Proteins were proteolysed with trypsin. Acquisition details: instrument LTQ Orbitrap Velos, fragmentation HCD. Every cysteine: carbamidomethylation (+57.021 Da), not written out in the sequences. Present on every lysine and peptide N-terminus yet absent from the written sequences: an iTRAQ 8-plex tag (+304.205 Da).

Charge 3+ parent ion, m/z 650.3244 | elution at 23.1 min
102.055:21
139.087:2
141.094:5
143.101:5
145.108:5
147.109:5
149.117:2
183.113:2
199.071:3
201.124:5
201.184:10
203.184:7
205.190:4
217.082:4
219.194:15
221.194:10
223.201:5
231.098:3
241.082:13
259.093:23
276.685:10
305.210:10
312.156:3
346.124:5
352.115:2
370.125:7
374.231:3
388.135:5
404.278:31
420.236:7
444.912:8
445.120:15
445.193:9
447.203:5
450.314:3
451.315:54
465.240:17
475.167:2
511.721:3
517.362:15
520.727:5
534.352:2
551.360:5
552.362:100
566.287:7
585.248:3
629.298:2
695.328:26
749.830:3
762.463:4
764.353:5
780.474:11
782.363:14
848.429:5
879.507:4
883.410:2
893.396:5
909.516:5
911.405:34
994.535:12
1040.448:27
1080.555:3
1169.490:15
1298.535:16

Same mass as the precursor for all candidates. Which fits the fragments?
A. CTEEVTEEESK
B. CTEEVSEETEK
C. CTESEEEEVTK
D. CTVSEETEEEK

(C)

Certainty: 99%
Fragment ions:
* 102.055 = E immonium
* 183.113 = int VT-H2O
* 199.071 = int ES-H2O
* 201.124 = int VT
* 217.082 = int ES
* 231.098 = int TE
* 241.082 = int EE-H2O
* 259.093 = int EE
* 276.685 = y2^2
* 305.210 = intact tag
* 346.124 = int ESE
* 370.125 = int EEE-H2O
* 388.135 = int EEE
* 451.315 = y1
* 465.240 = b1
* 475.167 = int ESEE
* 534.352 = y2-H2O
* 552.362 = y2
* 566.287 = b2
* 695.328 = b3
* 762.463 = y4-H2O
* 764.353 = b4-H2O
* 780.474 = y4
* 782.363 = b4
* 883.410 = a5
* 893.396 = b5-H2O
* 909.516 = y5
* 911.405 = b5
* 1040.448 = b6
* 1169.490 = b7
* 1298.535 = b8